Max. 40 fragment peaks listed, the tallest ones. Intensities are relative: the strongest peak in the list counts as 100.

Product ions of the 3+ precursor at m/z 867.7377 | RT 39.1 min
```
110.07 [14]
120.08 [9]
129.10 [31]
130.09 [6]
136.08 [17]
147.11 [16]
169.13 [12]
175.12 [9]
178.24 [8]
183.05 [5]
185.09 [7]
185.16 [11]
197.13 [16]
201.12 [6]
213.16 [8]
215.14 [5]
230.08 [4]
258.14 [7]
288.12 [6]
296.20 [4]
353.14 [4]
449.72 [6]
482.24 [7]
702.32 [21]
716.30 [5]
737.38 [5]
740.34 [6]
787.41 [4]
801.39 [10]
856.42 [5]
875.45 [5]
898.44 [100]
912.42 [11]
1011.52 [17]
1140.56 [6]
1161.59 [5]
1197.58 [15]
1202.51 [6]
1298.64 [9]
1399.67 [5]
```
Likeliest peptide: W[+31.9898]AAHIEYNGGATTGELPVGYYGSR
Reliability: 0.35
Matched peaks: 175.12 is y1 | 482.24 is y4 | 702.32 is y6 | 801.39 is y7 | 898.44 is y8 | 449.72 is y8++ | 1011.52 is y9 | 1140.56 is y10 | 1197.58 is y11 | 1298.64 is y12 | 1399.67 is y13 | 740.34 is b6 | 1202.51 is b11 | 169.13 is int PV-CO | 197.13 is int PV | 288.12 is int TGE | 110.07 is immonium H | 136.08 is immonium Y

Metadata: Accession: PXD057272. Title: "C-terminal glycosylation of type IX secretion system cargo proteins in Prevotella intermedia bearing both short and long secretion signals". Taxonomy: Prevotella intermedia ATCC 25611 = DSM 20706. Recorded for this sample: strain: ATCC 25611; medium: brain-heart infusion and tryptic soy broth with hemin, vitamin K and cysteine; time: 24 h growth. Protease for the digest: trypsin. Tandem mass spectra were obtained on Orbitrap Fusion Lumos.